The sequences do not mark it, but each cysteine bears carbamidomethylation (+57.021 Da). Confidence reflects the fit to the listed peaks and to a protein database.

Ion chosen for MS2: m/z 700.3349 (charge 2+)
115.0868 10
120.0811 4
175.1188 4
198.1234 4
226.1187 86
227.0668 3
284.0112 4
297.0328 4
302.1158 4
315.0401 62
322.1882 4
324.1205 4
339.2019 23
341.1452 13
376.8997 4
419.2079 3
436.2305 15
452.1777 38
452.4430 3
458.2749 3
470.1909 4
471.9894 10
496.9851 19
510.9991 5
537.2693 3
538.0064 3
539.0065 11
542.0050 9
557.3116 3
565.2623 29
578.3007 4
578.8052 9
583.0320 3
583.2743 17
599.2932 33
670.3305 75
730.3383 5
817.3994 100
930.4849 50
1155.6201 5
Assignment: EDPQLFAYNFR [almost certain, 99%]
Precursor error: -1.1 ppm; Intensity explained: 75%; Protein: Dimethyladenosine transferase 1, mitochondrial (TFB1M, Q8WVM0); Location: 313-323; Taxon: Homo sapiens; Precursor neutral mass: 1398.655 Da; Stretches of unproven order: E1-D2, P3-Q4
Assigned peaks: F immonium = 120.0811 | y1 = 175.1188 | internal PQ-CO = 198.1234 | internal PQ = 226.1187 | b2-H2O = 227.0668 | y2 = 322.1882 | b3-H2O = 324.1205 | internal PQL = 339.2019 | internal DPQ = 341.1452 | y3-NH3 = 419.2079 | y3 = 436.2305 | b4-H2O = 452.1777 | b4 = 470.1909 | internal PQLFA = 557.3116 | b5-H2O = 565.2623 | y9++ = 578.3007 | b5 = 583.2743 | y4 = 599.2932 | y5 = 670.3305 | b6 = 730.3383 | y6 = 817.3994 | y7 = 930.4849

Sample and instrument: Organism: Homo sapiens. Fragmentation technique: HCD.